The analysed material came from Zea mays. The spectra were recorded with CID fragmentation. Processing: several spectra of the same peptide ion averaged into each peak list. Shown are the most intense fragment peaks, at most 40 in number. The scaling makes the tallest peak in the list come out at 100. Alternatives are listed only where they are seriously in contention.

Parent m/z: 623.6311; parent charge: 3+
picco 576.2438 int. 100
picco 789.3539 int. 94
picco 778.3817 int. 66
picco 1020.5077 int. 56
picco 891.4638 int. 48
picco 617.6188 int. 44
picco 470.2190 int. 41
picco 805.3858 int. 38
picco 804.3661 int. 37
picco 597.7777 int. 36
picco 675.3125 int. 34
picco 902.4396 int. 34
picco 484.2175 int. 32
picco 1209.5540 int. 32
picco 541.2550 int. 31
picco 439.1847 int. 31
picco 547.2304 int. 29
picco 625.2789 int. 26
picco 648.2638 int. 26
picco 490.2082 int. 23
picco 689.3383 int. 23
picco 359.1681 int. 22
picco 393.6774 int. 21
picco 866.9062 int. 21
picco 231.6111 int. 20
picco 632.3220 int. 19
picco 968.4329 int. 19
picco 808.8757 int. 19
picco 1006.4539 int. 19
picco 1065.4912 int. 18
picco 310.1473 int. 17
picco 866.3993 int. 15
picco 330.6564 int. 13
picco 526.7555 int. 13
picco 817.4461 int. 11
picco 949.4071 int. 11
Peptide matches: {"HGTGHGIGSYLNVHEGPH": "almost certain"}
Modifications: none | Elemental formula: C81H117N27O25 | Residues the ladder does not order: G2-H5, P17-H18
Fragment matches: 310.1473: y3, 330.6564: b7^2+, 359.1681: b8^2+, 393.6774: b9-18^2+, 439.1847: y4, 484.2175: b10^2+, 490.2082: b5, 547.2304: b6, 576.2438: y5, 597.7777: b12^2+, 617.6188: precursor-18^3+, 675.3125: y6, 789.3539: y7, 804.3661: b9, 808.8757: b16^2+, 866.3993: y17^2+, 866.9062: y17^2+ isotope, 902.4396: y8, 949.4071: b10-18, 1065.4912: y9, 1209.5540: y11